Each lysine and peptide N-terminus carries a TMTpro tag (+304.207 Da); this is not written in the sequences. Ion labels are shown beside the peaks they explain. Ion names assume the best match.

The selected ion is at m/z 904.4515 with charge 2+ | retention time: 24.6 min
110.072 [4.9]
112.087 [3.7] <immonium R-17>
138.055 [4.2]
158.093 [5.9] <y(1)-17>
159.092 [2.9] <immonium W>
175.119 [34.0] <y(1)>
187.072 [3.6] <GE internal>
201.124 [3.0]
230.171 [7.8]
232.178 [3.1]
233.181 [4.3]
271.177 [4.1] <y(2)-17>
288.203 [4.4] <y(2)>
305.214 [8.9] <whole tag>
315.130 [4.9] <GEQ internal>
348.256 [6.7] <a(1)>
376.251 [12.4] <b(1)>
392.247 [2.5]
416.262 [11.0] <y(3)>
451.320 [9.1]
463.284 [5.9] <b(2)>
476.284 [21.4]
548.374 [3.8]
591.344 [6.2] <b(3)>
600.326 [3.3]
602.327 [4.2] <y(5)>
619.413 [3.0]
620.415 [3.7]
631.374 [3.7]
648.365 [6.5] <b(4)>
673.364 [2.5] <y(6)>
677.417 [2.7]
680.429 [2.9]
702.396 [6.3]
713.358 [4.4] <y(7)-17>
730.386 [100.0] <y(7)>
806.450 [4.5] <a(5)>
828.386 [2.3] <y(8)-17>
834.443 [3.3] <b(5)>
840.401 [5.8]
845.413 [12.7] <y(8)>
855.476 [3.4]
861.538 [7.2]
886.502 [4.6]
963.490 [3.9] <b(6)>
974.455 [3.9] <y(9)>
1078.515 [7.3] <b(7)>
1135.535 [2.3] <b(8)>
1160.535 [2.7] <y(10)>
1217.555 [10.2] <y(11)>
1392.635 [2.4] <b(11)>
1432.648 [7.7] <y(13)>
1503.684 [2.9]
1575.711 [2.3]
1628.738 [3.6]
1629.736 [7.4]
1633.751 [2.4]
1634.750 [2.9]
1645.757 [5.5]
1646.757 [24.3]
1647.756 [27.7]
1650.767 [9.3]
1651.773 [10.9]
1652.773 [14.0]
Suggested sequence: ASQGWEDGAGEQLR
Confidence in the match: firm, 99%
Modifications: only the fixed ones | Formula: C70[13C]7H119N21[15N]2O27 | Calculated monoisotopic mass: 1806.8821 Da | Precursor mass error: +3.5 ppm | Explained intensity: 57% | Protein match: Coiled-coil domain-containing protein 9 (Ccdc9, Q8VC31) | Organism: Mus musculus | Precursor neutral mass: 1806.888 Da

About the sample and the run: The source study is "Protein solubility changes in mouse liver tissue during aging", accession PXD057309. The sample analysed here came from Mus musculus. Liver fractions run on short gels, in-gel trypsin digestion, TMT 18-plex labelling, pooled, basic pH reverse-phase offline fractionation, nano C18 acidic LC-MS/MS (90 min) in data-dependent HCD mode. Sample conditions: run type: fraction series; material: liver; fraction: 15. Enzyme: trypsin. The measurements used Orbitrap Exploris 480 as the mass spectrometer and HCD for fragmentation.